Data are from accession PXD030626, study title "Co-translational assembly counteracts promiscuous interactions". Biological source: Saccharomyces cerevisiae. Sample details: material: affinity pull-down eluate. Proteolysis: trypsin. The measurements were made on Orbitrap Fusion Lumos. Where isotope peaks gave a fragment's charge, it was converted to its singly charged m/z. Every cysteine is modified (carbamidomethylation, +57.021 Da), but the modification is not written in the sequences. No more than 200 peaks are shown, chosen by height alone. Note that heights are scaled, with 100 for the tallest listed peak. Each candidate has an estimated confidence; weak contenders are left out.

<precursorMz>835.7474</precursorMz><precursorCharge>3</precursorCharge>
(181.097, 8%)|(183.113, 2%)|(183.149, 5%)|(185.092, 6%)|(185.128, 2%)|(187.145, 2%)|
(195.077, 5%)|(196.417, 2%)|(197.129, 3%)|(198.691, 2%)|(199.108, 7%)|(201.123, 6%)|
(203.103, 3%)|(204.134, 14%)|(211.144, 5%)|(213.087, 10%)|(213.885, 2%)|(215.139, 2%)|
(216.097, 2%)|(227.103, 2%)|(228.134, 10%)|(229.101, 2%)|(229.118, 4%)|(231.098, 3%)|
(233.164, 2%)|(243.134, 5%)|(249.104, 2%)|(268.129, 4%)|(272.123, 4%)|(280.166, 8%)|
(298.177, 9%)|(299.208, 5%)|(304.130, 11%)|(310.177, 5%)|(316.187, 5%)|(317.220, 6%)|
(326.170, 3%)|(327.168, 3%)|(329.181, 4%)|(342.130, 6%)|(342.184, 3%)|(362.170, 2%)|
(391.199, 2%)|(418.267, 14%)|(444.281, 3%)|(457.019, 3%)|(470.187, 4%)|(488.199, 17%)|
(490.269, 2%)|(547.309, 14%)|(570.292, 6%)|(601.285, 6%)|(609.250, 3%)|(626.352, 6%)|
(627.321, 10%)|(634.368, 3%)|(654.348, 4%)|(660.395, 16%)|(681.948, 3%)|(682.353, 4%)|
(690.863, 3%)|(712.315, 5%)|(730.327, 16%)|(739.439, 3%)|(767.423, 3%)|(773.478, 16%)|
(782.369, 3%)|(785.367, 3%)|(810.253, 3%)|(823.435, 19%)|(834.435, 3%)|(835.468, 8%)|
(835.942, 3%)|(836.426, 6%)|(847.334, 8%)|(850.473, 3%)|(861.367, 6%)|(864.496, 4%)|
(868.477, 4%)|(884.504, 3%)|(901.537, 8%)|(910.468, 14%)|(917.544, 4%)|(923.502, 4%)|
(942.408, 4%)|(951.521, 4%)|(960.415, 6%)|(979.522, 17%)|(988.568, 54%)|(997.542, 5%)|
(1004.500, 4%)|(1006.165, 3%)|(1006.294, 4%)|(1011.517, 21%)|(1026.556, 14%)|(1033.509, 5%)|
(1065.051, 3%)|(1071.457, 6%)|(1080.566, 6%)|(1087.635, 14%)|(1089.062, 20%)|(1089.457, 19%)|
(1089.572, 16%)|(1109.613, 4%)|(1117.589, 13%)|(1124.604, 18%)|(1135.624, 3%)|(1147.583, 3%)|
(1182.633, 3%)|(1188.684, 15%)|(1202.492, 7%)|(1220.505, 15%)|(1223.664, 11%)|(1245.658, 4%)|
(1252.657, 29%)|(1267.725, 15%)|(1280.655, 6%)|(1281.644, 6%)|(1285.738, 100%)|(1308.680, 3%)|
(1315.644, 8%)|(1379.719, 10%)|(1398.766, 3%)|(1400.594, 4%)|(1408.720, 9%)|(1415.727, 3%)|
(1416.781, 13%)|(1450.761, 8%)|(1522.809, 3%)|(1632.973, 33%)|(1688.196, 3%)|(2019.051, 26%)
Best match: ETEPSTSDIEMPTVSQLLETLGK (confidence 0.99)
Modified residues: none | Precursor mass error: +0.0 ppm | Explained intensity: 47% | Observed mass: 2504.220 Da | Order not fixed by the main ion series: E1-T2, E3-D8, G22-K23
What each peak is: {"181.097": "internal PT-H2O", "185.092": "internal PS", "187.145": "internal TL-CO", "197.129": "internal TL-H2O", "199.108": "internal PT", "201.123": "y4-NH3²⁺", "203.103": "a2", "204.134": "y2", "213.087": "b2-H2O", "215.139": "internal TL", "216.097": "internal SQ", "227.103": "internal EP", "229.101": "internal MP", "229.118": "internal DI", "231.098": "b2", "243.134": "internal IE", "280.166": "internal PTV-H2O", "298.177": "internal PTV", "299.208": "y3-H2O", "317.220": "y3", "329.181": "internal SQL", "342.130": "b3-H2O", "418.267": "y4", "488.199": "internal PSTSD", "547.309": "y5", "601.285": "internal PSTSDI", "626.352": "internal PTVSQL", "634.368": "y12-H2O²⁺", "660.395": "y6", "773.478": "y7", "847.334": "b8", "884.504": "y8-NH3", "901.537": "y8", "942.408": "b9-H2O", "960.415": "b9", "988.568": "y9", "1071.457": "b10-H2O", "1087.635": "y10", "1089.457": "b10", "1188.684": "y11", "1202.492": "b11-H2O", "1220.505": "b11", "1267.725": "y12-H2O", "1285.738": "y12", "1398.766": "y13-H2O", "1400.594": "b13-H2O", "1416.781": "y13"}